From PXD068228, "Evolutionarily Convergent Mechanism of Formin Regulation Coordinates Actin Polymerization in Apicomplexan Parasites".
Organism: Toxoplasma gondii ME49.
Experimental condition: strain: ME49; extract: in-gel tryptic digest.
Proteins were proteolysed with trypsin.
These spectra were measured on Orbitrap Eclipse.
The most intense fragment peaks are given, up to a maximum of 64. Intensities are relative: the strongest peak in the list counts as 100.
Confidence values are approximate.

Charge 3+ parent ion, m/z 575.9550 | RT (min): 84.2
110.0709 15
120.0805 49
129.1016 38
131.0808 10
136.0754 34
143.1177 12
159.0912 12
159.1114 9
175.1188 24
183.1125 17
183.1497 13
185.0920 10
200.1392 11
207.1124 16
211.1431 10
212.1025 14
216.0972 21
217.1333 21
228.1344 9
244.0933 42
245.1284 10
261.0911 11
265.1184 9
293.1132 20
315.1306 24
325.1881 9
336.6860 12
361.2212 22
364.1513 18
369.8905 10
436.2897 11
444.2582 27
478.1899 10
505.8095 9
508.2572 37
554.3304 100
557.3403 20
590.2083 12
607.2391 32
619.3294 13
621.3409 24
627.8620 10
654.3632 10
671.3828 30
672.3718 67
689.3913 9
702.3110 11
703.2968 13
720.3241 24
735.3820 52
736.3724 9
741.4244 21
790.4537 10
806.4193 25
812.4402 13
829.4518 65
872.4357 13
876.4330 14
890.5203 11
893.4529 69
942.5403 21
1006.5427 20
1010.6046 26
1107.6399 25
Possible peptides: {"NEAYEILSANLM(ox)SVR": "firm, 99%"}
Elemental formula: C73H120N20O26S | Monoisotopic mass: 1724.8403 Da | Precursor mass error: +1.6 ppm | Intensity explained: 50% | Cleavages seen: 12 of 14 | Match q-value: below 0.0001 | Organism: Toxoplasma gondii | Residues the ladder does not order: N1-E2, S13-V14
Interpreted peaks: 893.4529 is y8, 829.4518 is y8-CH4SO, 735.3820 is y6, 244.0933 is b2, 508.2572 is y4, 136.0754 is immonium Y, 607.2391 is b5, 671.3828 is y6-CH4SO, 444.2582 is y4-CH4SO, 806.4193 is y7, 720.3241 is b6, 621.3409 is y5, 175.1188 is y1, 315.1306 is b3, 361.2212 is y3, 216.0972 is a2, 942.5403 is y9-CH4SO, 557.3403 is y5-CH4SO, 1006.5427 is y9, 364.1513 is EAY internal, 876.4330 is y8-NH3, 703.2968 is b6-NH3, 590.2083 is b5-NH3, 702.3110 is b6-H2O, 478.1899 is b4